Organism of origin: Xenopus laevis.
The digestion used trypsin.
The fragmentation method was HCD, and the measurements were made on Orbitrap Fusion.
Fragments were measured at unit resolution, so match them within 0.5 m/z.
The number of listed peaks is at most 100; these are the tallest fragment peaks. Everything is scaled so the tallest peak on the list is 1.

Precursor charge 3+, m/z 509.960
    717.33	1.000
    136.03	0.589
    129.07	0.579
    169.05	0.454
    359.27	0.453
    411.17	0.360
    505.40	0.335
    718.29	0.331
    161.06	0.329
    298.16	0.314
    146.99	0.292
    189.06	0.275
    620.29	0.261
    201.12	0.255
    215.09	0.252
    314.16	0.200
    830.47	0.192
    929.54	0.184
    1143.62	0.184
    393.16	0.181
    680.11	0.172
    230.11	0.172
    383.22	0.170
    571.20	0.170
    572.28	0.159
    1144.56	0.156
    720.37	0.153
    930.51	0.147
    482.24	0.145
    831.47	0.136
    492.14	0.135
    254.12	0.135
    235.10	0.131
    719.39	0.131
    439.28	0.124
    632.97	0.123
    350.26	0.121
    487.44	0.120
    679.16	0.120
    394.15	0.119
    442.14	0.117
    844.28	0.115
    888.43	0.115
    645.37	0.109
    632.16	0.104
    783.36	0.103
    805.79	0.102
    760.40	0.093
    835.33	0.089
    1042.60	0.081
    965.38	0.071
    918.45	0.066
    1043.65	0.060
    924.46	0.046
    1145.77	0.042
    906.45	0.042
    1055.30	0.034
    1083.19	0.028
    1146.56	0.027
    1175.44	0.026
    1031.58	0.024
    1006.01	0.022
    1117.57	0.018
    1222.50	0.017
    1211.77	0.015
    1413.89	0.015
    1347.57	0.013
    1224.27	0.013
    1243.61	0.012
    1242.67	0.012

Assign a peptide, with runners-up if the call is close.
STPVTIVLPDTKEK - 0.99

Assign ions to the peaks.
146.99 y1; 505.40 y4; 620.29 y5; 717.33 y6; 359.27 y6^2+; 830.47 y7; 929.54 y8; 1042.60 y9; 1143.62 y10; 1242.67 y11; 189.06 b2; 129.07 y1-H2O; 161.06 a2; 718.29 y6 iso1; 1043.65 y9 iso1; 1144.56 y10 iso1

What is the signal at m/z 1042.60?
Identity of m/z 1042.60: y9 - the last 9 residues (IVLPDTKEK), charge 1+.

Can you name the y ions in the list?
y1, y4, y5, y6, y7, y8, y9, y10 and y11.

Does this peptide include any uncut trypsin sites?
Count: 1. Location: after K12.